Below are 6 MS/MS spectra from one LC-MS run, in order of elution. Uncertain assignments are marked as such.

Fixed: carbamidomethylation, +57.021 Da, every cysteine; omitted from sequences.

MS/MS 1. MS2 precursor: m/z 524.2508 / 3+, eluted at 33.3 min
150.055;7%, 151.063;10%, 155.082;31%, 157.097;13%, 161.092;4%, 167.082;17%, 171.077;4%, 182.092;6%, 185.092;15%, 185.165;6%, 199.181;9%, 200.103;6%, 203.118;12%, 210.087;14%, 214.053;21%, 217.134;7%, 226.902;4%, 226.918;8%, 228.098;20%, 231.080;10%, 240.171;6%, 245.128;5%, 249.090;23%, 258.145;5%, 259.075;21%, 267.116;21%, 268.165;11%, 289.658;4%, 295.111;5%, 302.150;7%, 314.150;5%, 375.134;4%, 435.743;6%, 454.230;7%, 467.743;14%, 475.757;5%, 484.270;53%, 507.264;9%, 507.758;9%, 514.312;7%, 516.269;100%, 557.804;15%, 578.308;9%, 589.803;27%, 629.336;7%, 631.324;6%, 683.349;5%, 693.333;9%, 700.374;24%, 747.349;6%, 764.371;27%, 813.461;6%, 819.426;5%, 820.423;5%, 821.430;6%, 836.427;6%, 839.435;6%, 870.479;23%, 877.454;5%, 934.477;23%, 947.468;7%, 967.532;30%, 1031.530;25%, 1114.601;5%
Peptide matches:
1. GSTMYPGIADRM(ox)QK (90%)
Modifications: oxidation on M12 | Calculated mass: 1569.7279 Da | Bond coverage: 6 of 13
Assigned peaks:
- 578.308: y4
- 289.658: y4++
- 693.333: y5
- 764.371: y6
- 877.454: y7
- 934.477: y8
- 467.743: y8++
- 1031.530: y9
- 516.269: y9++
- 258.145: y2-NH3
- 514.312: y4-CH4SO
- 629.336: y5-CH4SO
- 700.374: y6-CH4SO
- 747.349: y6-NH3
- 813.461: y7-CH4SO
- 870.479: y8-CH4SO
- 435.743: y8-CH4SO++
- 967.532: y9-CH4SO
- 484.270: y9-CH4SO++
- 507.264: y9-H2O++
- 507.758: y9-NH3++
- 228.098: b3-H2O
- 268.165: int PGI
- 454.230: int PGIAD

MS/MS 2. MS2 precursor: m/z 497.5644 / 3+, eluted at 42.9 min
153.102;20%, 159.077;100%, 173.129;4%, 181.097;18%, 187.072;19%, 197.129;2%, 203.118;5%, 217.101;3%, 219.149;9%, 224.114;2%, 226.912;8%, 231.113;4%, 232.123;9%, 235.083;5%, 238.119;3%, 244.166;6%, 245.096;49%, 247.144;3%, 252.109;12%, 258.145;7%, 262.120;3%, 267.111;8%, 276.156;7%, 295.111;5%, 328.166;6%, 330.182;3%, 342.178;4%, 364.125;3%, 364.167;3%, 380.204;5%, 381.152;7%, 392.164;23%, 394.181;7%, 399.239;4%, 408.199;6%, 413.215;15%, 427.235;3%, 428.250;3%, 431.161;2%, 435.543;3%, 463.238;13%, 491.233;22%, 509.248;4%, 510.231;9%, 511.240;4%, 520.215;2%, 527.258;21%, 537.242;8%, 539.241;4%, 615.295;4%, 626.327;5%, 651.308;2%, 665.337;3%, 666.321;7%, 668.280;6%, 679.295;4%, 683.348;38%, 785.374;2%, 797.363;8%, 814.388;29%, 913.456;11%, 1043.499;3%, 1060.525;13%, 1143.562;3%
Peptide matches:
1. DAPM(ox)FVMGVNHEK (95%)
Modifications: oxidation on M4 | Calculated mass: 1489.6694 Da | Bond coverage: 9 of 12
Assigned peaks:
- 276.156: y2
- 413.215: y3
- 527.258: y4
- 626.327: y5
- 683.348: y6
- 342.178: y6++
- 814.388: y7
- 913.456: y8
- 1060.525: y9
- 435.543: y11+++
- 187.072: b2
- 431.161: b4
- 258.145: y2-H2O
- 509.248: y4-H2O
- 510.231: y4-NH3
- 665.337: y6-H2O
- 666.321: y6-NH3
- 797.363: y7-NH3
- 1043.499: y9-NH3
- 1143.562: y10-CH4SO
- 159.077: a2
- 217.101: int PM(ox)-CO
- 219.149: int FV-CO
- 224.114: int NH-CO
- 245.096: int PM(ox)
- 247.144: int FV
- 252.109: int NH
- 267.111: int HE
- 295.111: int M(ox)F
- 381.152: int NHE
- 392.164: int PM(ox)F
- 394.181: int M(ox)FV
- 408.199: int GVNH
- 491.233: int PM(ox)FV
- 679.295: int PM(ox)FVMG

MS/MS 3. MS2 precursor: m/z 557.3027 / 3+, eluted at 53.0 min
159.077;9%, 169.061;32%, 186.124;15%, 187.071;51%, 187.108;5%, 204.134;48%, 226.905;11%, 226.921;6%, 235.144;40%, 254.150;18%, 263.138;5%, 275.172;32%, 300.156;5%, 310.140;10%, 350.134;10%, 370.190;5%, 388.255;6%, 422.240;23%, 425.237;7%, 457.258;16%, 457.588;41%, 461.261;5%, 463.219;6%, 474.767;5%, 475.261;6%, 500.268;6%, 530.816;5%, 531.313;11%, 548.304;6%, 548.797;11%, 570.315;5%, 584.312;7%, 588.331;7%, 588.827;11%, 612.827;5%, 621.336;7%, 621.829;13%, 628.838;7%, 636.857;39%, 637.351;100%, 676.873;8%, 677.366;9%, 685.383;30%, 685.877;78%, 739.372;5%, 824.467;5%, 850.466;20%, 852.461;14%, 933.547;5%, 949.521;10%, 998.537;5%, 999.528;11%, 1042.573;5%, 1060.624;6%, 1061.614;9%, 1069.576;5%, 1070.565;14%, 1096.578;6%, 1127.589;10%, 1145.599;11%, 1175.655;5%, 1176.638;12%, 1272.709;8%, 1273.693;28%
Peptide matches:
1. EGIPPDQQ(deam)RLIFAGK (70%)
2. EGIPPDQ(deam)QRLIFAGK (20%)
The fragments leave the site open.
Assigned peaks for the first candidate:
- 204.134: y2
- 275.172: y3
- 422.240: y4
- 933.547: y8
- 1061.614: y9
- 531.313: y9++
- 1176.638: y10
- 588.827: y10++
- 1273.693: y11
- 637.351: y11++
- 685.877: y12++
- 457.588: y12+++
- 187.071: b2
- 300.156: b3
- 186.124: y2-H2O
- 187.108: y2-NH3
- 628.838: y11-NH3++
- 676.873: y12-H2O++
- 677.366: y12-NH3++
- 169.061: b2-H2O
- 159.077: a2
- 310.140: int PPD
- 739.372: int PDQQ(deam)RL

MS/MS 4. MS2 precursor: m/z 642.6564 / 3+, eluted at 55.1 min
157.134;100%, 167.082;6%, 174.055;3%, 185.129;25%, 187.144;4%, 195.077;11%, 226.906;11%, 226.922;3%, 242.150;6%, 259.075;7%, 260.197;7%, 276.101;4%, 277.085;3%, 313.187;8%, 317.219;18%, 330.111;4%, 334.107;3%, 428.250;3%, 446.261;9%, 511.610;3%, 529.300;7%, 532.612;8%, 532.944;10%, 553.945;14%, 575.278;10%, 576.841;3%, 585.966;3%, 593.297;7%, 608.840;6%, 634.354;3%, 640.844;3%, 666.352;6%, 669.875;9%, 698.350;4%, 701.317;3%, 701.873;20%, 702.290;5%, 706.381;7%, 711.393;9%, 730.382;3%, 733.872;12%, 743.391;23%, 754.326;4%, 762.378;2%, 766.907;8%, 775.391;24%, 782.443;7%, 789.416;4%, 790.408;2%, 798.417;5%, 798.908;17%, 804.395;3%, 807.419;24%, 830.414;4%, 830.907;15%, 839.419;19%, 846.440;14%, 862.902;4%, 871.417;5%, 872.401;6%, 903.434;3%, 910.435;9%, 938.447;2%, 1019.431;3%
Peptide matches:
1. ALQM(ox)ADRTLGM(diox)LMEGLK (60%)
2. ALQM(ox)ADRTLGMLM(diox)EGLK (25%)
The fragments leave the site open.
Assigned peaks for the first candidate:
- 260.197: y2
- 317.219: y3
- 446.261: y4
- 910.435: y8
- 640.844: y11++
- 698.350: y12++
- 733.872: y13++
- 871.417: y15++
- 185.129: b2
- 313.187: b3
- 903.434: b8
- 428.250: y4-H2O
- 839.419: y15-CH4SO++
- 862.902: y15-NH3++
- 157.134: a2
- 334.107: int M(ox)AD

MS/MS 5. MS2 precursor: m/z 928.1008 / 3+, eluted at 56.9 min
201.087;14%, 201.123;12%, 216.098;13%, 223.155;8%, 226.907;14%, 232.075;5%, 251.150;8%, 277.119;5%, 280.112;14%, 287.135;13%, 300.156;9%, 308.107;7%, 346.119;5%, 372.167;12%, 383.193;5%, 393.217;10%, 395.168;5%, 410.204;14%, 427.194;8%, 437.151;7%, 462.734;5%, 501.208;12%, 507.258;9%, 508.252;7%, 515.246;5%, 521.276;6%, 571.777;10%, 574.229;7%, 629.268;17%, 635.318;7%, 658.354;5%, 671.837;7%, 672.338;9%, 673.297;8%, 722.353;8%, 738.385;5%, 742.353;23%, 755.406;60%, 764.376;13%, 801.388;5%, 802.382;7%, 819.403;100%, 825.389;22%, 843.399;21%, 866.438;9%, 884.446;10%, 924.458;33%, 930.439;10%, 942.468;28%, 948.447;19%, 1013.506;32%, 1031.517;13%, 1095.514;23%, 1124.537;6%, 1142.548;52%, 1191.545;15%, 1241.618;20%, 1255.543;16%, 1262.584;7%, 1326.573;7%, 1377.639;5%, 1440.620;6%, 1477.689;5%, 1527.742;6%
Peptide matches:
1. AYHEQLSVAEITNACFEP(ox)ANQM(ox)VK (60%)
Assigned peaks:
- 393.217: y3
- 521.276: y4
- 635.318: y5
- 819.403: y7
- 410.204: y7++
- 948.447: y8
- 1095.514: y9
- 1255.543: y10
- 1326.573: y11
- 1440.620: y12
- 372.167: b3
- 501.208: b4
- 629.268: b5
- 742.353: b6
- 1241.618: b11
- 671.837: b12++
- 1527.742: b14
- 764.376: b14++
- 755.406: y7-CH4SO
- 802.382: y7-NH3
- 884.446: y8-CH4SO
- 930.439: y8-H2O
- 1031.517: y9-CH4SO
- 1191.545: y10-CH4SO
- 1262.584: y11-CH4SO
- 287.135: int TNA
- 300.156: int VAE
- 346.119: int NAC
- 395.168: int HEQ
- 427.194: int P(ox)ANQ
- 437.151: int CFE
- 508.252: int HEQL
- 574.229: int P(ox)ANQM(ox)
- 673.297: int P(ox)ANQM(ox)V
- 672.338: b12++ iso1

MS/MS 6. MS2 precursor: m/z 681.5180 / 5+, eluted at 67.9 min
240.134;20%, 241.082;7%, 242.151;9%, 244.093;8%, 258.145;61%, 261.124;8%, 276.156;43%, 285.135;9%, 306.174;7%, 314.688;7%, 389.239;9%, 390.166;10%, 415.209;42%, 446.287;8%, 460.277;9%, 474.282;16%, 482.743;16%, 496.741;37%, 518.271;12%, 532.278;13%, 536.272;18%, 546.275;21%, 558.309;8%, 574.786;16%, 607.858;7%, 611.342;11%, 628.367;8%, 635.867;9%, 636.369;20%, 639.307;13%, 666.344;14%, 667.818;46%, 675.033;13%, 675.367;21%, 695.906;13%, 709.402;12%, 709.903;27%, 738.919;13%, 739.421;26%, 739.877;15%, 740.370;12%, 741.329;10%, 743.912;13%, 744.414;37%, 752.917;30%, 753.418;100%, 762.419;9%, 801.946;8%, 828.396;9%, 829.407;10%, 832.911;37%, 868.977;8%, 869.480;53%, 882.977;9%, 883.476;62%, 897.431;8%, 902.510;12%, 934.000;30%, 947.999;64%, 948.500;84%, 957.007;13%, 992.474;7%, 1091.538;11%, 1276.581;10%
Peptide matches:
1. RAFVHW(diox)YVGEGM(ox)EEGEFSEAREDLAALEK (90%)
Modifications: dioxidation on W6 and oxidation on M12 | Calculated mass: 3402.5463 Da | Bond coverage: 17 of 28
Assigned peaks:
- 276.156: y2
- 389.239: y3
- 460.277: y4
- 558.309: y10++
- 666.344: y12++
- 739.877: y13++
- 832.911: y15++
- 897.431: y16++
- 474.282: b4
- 611.342: b5
- 306.174: b5++
- 829.407: b6
- 415.209: b6++
- 992.474: b7
- 496.741: b7++
- 1091.538: b8
- 546.275: b8++
- 574.786: b9++
- 639.307: b10++
- 667.818: b11++
- 741.329: b12++
- 258.145: y2-H2O
- 446.287: a4
- 244.093: int GEG

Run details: Digested with trypsin. The instrument in this experiment was Orbitrap Exploris 480; ions were fragmented by HCD.